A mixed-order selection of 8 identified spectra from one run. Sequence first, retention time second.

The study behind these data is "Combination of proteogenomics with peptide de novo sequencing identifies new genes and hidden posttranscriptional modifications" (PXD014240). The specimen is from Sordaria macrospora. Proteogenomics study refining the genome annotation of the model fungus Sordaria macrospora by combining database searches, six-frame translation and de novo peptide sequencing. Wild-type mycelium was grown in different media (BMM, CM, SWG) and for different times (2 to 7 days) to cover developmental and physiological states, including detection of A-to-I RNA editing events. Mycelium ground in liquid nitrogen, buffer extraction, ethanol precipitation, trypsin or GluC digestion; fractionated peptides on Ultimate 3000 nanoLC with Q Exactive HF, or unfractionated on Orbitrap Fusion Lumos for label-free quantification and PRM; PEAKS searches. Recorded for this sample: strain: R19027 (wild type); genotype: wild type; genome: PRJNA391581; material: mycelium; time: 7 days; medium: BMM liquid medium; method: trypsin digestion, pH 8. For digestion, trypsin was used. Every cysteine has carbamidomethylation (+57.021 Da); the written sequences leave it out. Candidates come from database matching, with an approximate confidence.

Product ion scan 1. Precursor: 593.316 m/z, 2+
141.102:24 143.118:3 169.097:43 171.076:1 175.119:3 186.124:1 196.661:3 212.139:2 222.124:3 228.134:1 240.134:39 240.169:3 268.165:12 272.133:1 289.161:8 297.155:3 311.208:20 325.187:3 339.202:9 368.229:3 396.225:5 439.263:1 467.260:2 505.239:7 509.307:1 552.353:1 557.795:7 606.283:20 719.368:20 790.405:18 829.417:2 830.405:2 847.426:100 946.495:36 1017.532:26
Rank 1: APAVGALTSENR
Conf.: almost certain
Peaks accounted for:
141.102 a2+
169.097 b2+
175.119 y1+
212.139 a3+
222.124 b3-H2O+
228.134 int(AVG)
240.134 b3+
268.165 int(PAV)
272.133 y2-NH3+
289.161 y2+
311.208 a4+
325.187 int(PAVG)
339.202 b4+
368.229 a5+
396.225 b5+
439.263 a6+
467.260 b6+
505.239 y4+
509.307 int(PAVGAL)
557.795 y11++
606.283 y5+
719.368 y6+
790.405 y7+
829.417 y8-H2O+
830.405 y8-NH3+
847.426 y8+
946.495 y9+
1017.532 y10+
tR = 24.0 min

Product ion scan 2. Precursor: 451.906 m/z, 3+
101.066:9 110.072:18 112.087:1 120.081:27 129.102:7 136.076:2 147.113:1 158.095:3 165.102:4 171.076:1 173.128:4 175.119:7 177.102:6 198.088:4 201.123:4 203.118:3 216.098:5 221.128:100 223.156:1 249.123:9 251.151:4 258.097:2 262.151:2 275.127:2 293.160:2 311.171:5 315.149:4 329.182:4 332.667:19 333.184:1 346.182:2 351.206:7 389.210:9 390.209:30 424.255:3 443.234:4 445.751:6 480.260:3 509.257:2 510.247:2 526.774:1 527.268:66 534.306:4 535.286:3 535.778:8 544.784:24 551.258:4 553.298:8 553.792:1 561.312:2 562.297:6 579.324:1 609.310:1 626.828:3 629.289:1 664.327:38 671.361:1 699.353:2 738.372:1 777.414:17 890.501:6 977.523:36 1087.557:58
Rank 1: TFQSLLHHGASR
Conf.: almost certain
Peaks accounted for:
110.072 imm(H)
112.087 imm(R-NH3)
120.081 imm(F)
158.095 y1-NH3+
173.128 int(SL-CO)
175.119 y1+
198.088 int(QS-H2O)
201.123 int(SL)
216.098 int(QS)
221.128 a2+
223.156 int(LH-CO)
249.123 b2+
251.151 int(LH)
262.151 y2+
275.127 int(HH)
311.171 int(QSL-H2O)
329.182 int(QSL)
332.667 y6++
333.184 y3+
389.210 y7++
390.209 y4+
445.751 y8++
480.260 y9-H2O++
509.257 y5-H2O+
510.247 y5-NH3+
527.268 y5+
544.784 y10-NH3++
553.298 y10++
626.828 y11++
664.327 y6+
777.414 y7+
890.501 y8+
977.523 y9+
tR = 16.9 min

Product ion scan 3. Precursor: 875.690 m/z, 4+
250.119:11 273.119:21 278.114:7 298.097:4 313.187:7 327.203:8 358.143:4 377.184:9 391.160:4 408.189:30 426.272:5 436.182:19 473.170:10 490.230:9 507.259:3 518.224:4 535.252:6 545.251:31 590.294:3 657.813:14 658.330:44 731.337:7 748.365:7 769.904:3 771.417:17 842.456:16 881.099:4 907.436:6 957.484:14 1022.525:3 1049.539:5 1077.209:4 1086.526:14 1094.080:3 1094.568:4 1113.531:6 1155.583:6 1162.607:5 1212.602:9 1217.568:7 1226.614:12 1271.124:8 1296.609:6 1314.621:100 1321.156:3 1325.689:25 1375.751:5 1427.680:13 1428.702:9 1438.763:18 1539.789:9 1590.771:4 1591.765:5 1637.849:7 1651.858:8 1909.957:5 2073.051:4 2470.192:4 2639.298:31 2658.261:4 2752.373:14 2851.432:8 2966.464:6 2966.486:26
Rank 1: SANYVNVIVADKQEHLQYLPMEDAIIHCTK
Conf.: almost certain
Peaks accounted for:
250.119 int(NY-CO)
273.119 b3+
278.114 int(NY)
298.097 int(HC)
313.187 int(VNV)
327.203 int(NVI)
358.143 int(PME)
377.184 int(NYV)
391.160 y3-NH3+
408.189 y3+
426.272 int(VNVI)
436.182 b4+
473.170 int(PMED)
507.259 a5+
518.224 b5-NH3+
535.252 b5+
545.251 y4+
657.813 y11++
658.330 y5+
731.337 b7-NH3+
748.365 b7+
771.417 y6+
842.456 y7+
957.484 y8+
1086.526 y9+
1113.531 y18++
1217.568 y10+
1296.609 y11-H2O+
1314.621 y11+
1590.771 y13+
1591.765 y13+ 13C
1909.957 b17+
2073.051 b18+
2639.298 y22+
2658.261 b23+
2752.373 y23+
2851.432 y24+
tR = 65.4 min

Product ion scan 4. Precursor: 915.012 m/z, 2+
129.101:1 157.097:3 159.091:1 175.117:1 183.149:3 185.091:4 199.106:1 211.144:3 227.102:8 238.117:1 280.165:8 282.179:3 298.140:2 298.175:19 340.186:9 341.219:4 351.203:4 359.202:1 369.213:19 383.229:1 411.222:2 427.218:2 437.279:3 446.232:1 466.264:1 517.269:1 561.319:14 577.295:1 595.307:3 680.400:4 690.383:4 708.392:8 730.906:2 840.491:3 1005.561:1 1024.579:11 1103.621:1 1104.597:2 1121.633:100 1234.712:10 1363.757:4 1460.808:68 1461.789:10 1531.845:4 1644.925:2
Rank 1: SPLAPELPPSPIIASPSR
Conf.: almost certain
Peaks accounted for:
157.097 a2+
175.117 y1+
183.149 int(PL-CO)
185.091 b2+
199.106 int(PE-CO)
211.144 int(PL)
227.102 int(PE)
280.165 b3-H2O+
282.179 int(PLA)
298.140 int(APE)
298.175 b3+
340.186 int(PEL)
341.219 a4+
351.203 b4-H2O+
359.202 y3+
369.213 b4+
411.222 int(LAPE)
446.232 y4+
466.264 b5+
517.269 y5+
561.319 y11++
577.295 b6-H2O+
595.307 b6+
680.400 a7+
690.383 b7-H2O+
708.392 b7+
730.906 y14++
840.491 y8+
1024.579 y10+
1103.621 y11-H2O+
1104.597 y11-NH3+
1121.633 y11+
1234.712 y12+
1363.757 y13+
1460.808 y14+
1531.845 y15+
1644.925 y16+
tR = 71.9 min

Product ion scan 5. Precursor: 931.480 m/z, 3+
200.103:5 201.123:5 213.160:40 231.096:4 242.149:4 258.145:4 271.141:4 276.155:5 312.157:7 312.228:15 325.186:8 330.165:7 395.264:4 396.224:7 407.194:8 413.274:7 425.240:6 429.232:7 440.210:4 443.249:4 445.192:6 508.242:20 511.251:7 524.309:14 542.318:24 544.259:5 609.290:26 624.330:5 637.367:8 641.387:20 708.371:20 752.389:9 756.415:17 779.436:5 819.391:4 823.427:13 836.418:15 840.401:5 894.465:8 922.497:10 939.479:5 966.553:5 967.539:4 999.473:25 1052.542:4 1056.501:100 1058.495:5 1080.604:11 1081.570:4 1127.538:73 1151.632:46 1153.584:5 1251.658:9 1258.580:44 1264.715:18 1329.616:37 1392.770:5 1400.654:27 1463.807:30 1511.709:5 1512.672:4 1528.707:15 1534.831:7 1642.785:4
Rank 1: VIVTEVDPINALQAAMAGYQVTTMEK
Conf.: almost certain
Peaks accounted for:
200.103 int(QA)
201.123 int(VT)
213.160 b2+
231.096 int(TE)
242.149 int(LQ)
258.145 y2-H2O+
271.141 int(QAA)
276.155 y2+
312.157 int(VDP)
312.228 b3+
325.186 int(PIN)
330.165 int(VTE)
395.264 b4-H2O+
396.224 int(PINA)
407.194 y3+
413.274 b4+
425.240 int(VDPI)
429.232 int(VTEV)
443.249 int(IVTE)
445.192 int(TEVD)
508.242 y4+
524.309 b5-H2O+
542.318 b5+
609.290 y5+
637.367 int(PINALQ)
641.387 b6+
756.415 b7+
819.391 y7-NH3+
836.418 y7+
966.553 b9+
999.473 y8+
1056.501 y9+
1127.538 y10+
1151.632 b11+
1258.580 y11+
1264.715 b12+
1329.616 y12+
1392.770 b13+
1400.654 y13+
1463.807 b14+
1528.707 y14+
tR = 106.5 min

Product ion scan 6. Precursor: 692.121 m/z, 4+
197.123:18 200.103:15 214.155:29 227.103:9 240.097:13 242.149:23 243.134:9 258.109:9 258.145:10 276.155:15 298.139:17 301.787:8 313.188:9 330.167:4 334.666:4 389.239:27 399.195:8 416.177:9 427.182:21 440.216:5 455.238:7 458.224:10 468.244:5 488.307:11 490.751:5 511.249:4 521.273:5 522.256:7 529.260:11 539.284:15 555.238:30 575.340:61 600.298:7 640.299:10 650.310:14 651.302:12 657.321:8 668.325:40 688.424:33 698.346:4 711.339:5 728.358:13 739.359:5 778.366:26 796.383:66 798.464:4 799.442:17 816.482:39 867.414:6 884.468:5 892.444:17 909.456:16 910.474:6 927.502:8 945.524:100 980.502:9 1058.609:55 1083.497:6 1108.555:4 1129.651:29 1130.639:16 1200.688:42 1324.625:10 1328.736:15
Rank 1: QLPEAEQLAQTDIQAAIEQLSVLEK
Conf.: almost certain
Peaks accounted for:
200.103 int(AQ)
214.155 a2+
227.103 int(PE)
240.097 int(EQ-H2O)
242.149 b2+
243.134 int(IE)
258.109 int(EQ)
258.145 y2-H2O+
276.155 y2+
298.139 int(PEA)
313.188 int(QLA)
330.167 int(TDI)
389.239 y3+
416.177 int(AQTD)
427.182 int(PEAE)
458.224 int(QTDI)
468.244 b4+
488.307 y4+
521.273 b5-H2O+
522.256 b5-NH3+
539.284 b5+
555.238 int(PEAEQ)
575.340 y5+
650.310 b6-H2O+
651.302 b6-NH3+
668.325 b6+
688.424 y6+
778.366 b7-H2O+
796.383 b7+
798.464 y7-H2O+
816.482 y7+
884.468 y16-H2O++
892.444 b8-NH3+
945.524 y8+
980.502 b9+
1058.609 y9+
1108.555 b10+
1129.651 y10+
1200.688 y11+
1324.625 b12+
1328.736 y12+
tR = 113.8 min

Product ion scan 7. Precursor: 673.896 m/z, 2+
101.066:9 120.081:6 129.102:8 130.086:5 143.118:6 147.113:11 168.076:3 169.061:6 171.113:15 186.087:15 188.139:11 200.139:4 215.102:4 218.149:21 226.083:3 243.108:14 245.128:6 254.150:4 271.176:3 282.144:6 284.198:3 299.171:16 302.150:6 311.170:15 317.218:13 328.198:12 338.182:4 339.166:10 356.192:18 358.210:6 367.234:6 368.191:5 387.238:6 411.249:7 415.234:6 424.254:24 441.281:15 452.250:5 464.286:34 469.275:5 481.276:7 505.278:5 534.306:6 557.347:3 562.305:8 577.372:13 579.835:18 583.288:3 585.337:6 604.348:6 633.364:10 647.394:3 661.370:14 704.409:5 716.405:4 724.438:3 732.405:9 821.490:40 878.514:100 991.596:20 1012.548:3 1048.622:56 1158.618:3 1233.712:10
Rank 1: LGQGLGPFIFVAK
Conf.: almost certain
Peaks accounted for:
120.081 imm(F)
129.102 y1-H2O+
130.086 y1-NH3+
143.118 a2+
147.113 y1+
171.113 b2+
186.087 int(GQ)
200.139 y2-H2O+
218.149 y2+
243.108 int(GQG)
245.128 int(PF)
271.176 a3+
282.144 b3-NH3+
299.171 b3+
302.150 int(GPF)
317.218 y3+
328.198 a4+
338.182 b4-H2O+
339.166 b4-NH3+
356.192 b4+
358.210 int(PFI)
411.249 y7++
415.234 int(LGPF)
441.281 a5+
452.250 b5-NH3+
464.286 y4+
469.275 b5+
505.278 int(PFIF)
577.372 y5+
604.348 int(PFIFV)
724.438 y6+
821.490 y7+
878.514 y8+
991.596 y9+
1048.622 y10+
tR = 78.9 min

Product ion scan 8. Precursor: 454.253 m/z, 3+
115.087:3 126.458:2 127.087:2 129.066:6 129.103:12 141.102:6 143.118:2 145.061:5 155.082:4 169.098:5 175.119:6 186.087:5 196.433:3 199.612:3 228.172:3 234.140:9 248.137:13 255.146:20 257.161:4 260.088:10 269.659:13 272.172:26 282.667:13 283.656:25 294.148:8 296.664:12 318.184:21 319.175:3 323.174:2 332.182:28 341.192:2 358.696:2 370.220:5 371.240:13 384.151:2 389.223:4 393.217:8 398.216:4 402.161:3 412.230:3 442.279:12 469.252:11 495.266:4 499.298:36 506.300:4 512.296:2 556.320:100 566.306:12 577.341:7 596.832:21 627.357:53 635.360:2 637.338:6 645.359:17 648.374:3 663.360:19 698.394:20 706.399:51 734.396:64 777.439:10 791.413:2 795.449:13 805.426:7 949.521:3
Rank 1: APSRGPPAAGGAVPR
Conf.: almost certain
Peaks accounted for:
127.087 int(GP-CO)
129.066 int(AG)
141.102 a2+
155.082 int(GP)
169.098 b2+
175.119 y1+
186.087 int(AGG)
255.146 y2-NH3+
272.172 y2+
283.656 b6++
323.174 b7-H2O++
332.182 b7++
341.192 y8-NH3++
358.696 b8-H2O++
371.240 y3+
398.216 int(PSRG)
412.230 b4+
442.279 y4+
469.252 b5+
495.266 int(PSRGP)
499.298 y5+
556.320 y6+
566.306 b6+
596.832 y13++
627.357 y7+
635.360 a7+
645.359 y14++
663.360 b7+
698.394 y8+
706.399 a8+
734.396 b8+
777.439 a9+
795.449 y9+
805.426 b9+
949.521 y11+
tR = 10.3 min